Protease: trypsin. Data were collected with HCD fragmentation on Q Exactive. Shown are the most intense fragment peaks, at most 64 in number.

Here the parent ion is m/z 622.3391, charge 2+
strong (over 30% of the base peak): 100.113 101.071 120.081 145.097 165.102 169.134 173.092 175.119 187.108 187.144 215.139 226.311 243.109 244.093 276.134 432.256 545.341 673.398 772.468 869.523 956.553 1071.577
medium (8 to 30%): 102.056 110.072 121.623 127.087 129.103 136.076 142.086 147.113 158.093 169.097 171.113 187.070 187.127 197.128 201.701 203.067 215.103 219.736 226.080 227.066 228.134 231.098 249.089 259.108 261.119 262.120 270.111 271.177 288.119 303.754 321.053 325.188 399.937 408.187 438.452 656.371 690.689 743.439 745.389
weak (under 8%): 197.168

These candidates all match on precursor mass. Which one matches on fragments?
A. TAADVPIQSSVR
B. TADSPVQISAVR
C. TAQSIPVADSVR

Option B.

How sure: good
Ions assigned:
  101.071 imm(Q)
  145.097 a2+
  158.093 y1-NH3+
  173.092 b2+
  175.119 y1+
  270.111 b3-H2O+
  288.119 b3+
  325.188 internal-PVQ
  432.256 y4+
  545.341 y5+
  656.371 y6-NH3+
  673.398 y6+
  772.468 y7+
  869.523 y8+
  956.553 y9+
  1071.577 y10+